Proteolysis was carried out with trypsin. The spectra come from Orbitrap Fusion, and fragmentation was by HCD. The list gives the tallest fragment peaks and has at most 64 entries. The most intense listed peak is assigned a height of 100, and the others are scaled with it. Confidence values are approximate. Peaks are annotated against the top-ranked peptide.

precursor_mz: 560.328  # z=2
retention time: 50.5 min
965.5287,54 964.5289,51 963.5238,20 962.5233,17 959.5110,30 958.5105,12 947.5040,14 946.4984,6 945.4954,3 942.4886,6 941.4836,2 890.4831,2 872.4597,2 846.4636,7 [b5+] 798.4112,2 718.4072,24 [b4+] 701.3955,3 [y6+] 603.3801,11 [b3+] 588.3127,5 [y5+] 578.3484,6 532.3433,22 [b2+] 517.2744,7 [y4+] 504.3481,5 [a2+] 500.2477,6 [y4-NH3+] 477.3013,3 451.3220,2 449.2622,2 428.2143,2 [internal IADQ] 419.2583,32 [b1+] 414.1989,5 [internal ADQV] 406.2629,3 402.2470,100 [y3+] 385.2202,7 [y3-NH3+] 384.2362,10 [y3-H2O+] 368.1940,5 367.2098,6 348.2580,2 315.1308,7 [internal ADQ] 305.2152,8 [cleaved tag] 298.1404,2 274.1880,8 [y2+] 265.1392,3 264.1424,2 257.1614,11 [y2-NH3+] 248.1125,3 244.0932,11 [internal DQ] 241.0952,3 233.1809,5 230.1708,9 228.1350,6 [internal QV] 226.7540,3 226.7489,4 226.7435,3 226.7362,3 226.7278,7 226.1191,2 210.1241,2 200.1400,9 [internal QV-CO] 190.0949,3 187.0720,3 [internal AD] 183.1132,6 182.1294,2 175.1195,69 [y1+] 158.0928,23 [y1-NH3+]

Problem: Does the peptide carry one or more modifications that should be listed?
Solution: Yes, it has a TMTpro tag on the N-terminus.

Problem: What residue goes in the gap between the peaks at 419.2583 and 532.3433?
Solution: The observed gap, 113.0850, agrees with the residue mass of leucine or isoleucine (L/I), 113.0841.

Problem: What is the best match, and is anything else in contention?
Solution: (+304.21)-NIADQVR
Match probability: 0.99